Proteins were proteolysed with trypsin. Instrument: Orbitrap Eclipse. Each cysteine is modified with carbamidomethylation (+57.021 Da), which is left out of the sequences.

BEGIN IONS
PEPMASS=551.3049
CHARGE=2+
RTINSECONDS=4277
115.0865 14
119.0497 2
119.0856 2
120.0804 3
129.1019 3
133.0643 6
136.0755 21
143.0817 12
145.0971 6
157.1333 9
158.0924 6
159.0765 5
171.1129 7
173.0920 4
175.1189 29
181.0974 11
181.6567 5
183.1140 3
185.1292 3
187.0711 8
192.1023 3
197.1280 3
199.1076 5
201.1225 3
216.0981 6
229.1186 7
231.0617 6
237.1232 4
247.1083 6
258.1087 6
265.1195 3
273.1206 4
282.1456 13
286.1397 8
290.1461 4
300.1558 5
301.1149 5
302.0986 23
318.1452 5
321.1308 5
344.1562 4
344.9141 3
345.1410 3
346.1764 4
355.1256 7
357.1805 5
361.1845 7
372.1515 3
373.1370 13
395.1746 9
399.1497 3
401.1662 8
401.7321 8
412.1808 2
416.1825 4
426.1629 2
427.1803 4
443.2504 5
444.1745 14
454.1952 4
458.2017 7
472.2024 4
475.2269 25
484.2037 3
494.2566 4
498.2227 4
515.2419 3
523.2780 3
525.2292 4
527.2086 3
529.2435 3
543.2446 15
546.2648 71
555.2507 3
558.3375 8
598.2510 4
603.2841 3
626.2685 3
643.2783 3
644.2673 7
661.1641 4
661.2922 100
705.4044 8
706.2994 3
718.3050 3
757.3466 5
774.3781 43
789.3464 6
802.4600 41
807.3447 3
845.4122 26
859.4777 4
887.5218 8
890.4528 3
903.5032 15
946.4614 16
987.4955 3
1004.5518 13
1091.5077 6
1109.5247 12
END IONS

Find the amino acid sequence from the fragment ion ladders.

Precursor record: m/z 551.3049 | charge 2+ | neutral mass 1100.595 Da.

In the y series, reading runs from the C-terminus and begins at water plus a proton (19.018):
y1 175.1189: +156.1011 = R
y? 558.3375: +383.2186 = an unread stretch
y? 705.4044: +147.0669 = F
y? 802.4600: +97.0556 = P
y? 903.5032: +101.0432 = T
y? 1004.5518: +101.0486 = T
Final y -> MH+: 97.05 = P

b series, read from the N-terminus, starting from a proton (1.007):
b2 199.1076: +198.1003 = tentatively P + T, order unknown
b3 300.1558: +101.0482 = T

The steps fix PTTPF<383.2186>R, where a mass stands for residues that they leave open.

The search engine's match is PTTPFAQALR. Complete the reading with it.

The gap of 383.2186 is AQAL, calculated 383.217.
The peptide's calculated mass is 1100.598 Da.

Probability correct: 0.99
Peak identities: {"120.08": "immonium F", "158.09": "y1-NH3", "171.11": "a2", "175.12": "y1", "181.10": "b2-H2O", "199.11": "b2", "282.15": "b3-H2O", "300.16": "b3", "401.73": "y7^2", "443.25": "y8-H2O^2", "558.34": "y5", "705.40": "y6", "802.46": "y7", "903.50": "y8", "1004.55": "y9"}